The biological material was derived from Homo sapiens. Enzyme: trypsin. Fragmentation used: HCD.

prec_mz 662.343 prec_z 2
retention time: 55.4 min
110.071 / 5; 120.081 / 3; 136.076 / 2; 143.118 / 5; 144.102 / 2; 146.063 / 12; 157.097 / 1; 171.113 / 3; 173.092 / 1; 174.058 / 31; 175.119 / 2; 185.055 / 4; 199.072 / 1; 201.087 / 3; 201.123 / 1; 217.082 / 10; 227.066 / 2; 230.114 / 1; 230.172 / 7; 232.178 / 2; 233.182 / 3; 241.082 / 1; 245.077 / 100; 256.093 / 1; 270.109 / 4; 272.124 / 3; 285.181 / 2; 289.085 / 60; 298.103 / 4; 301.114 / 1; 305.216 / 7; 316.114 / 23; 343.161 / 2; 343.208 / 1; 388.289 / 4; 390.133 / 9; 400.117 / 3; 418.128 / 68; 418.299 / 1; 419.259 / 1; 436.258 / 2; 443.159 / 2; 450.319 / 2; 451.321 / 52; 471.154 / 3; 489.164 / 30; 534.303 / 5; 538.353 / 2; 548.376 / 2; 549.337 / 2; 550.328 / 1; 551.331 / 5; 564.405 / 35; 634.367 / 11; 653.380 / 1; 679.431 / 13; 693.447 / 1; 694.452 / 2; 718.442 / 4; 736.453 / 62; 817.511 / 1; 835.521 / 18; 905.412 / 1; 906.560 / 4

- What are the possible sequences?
  (+42.01)-MDEAVGDLK(+304.21), 99%

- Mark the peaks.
  y1 +K(+304.21) at 451.321, y2 +L at 564.405, y3 +D at 679.431, y4 +G at 736.453, y5 +V at 835.521, y6 +A at 906.560, b1 +(+42.01)-M at 174.058, b2 +D at 289.085, b3 +E at 418.128, b4 +A at 489.164, y4-H2O at 718.442, y5-H2O at 817.511, b3-H2O at 400.117, b4-H2O at 471.154, a1 at 146.063, a3 at 390.133, int AV-CO at 143.118, int VG at 157.097, int AV at 171.113, int EA-CO at 173.092, int EA at 201.087, int DE-CO at 217.082, int DE-H2O at 227.066, int DE at 245.077, int VGD at 272.124, int DEA-H2O at 298.103, int DEA at 316.114, int AVGD at 343.161, tag ion at 305.216

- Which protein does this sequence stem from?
  Pachytene checkpoint protein 2 homolog (TRIP13, Q15645), residues 1 to 9.

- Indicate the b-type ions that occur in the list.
  b1, b2, b3 and b4.

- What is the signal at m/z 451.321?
  m/z 451.321: y1, the last residue (K), charge 1+.